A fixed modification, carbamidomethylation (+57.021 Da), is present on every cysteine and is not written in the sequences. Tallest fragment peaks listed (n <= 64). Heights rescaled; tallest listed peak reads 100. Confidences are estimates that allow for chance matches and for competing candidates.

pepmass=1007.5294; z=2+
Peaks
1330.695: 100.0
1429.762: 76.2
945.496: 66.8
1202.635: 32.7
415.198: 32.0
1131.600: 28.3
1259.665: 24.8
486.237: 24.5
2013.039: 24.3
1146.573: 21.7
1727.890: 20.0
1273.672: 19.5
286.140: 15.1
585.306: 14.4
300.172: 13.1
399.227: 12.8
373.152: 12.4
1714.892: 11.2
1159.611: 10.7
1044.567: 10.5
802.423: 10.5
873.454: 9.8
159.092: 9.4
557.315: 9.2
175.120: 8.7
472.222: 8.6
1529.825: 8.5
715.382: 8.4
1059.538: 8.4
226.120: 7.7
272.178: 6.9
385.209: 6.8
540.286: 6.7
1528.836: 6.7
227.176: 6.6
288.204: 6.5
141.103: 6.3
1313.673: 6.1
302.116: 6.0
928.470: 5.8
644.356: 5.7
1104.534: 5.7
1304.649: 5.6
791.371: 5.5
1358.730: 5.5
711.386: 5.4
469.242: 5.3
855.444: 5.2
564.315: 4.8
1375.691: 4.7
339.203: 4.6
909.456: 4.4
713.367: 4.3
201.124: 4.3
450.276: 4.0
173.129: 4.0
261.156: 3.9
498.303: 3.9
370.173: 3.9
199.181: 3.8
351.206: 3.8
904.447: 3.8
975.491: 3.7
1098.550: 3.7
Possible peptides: {"LWDAVVGAASVPHFFELR": "high"}
Precursor mass error: -1.5 ppm | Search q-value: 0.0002 | Taxon: Streptomyces rimosus
Matched peaks: 159.09 (Imm-W); 175.12 (y(1)); 272.18 (a(2)); 286.14 (internal-DAV); 288.20 (y(2)); 300.17 (b(2)); 302.12 (internal-WD); 373.15 (internal-WDA); 385.21 (internal-DAVV); 415.20 (b(3)); 472.22 (internal-WDAV); 486.24 (b(4)); 564.32 (y(4)); 585.31 (b(5)); 711.39 (y(5)); 715.38 (y(13)^2); 928.47 (y(7)-NH3); 945.50 (y(7)); 1044.57 (y(8)); 1131.60 (y(9)); 1202.64 (y(10)); 1273.67 (y(11)); 1313.67 (y(12)-NH3); 1330.70 (y(12)); 1429.76 (y(13)); 1528.84 (y(14)); 1714.89 (y(16))

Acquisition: Origin (species): Streptomyces rimosus subsp. rimosus. Recorded for this sample: material: cells. Digestion: trypsin. Acquired on Q Exactive HF. Processing: isotope clusters collapsed and converted to charge 1; other peaks left as measured.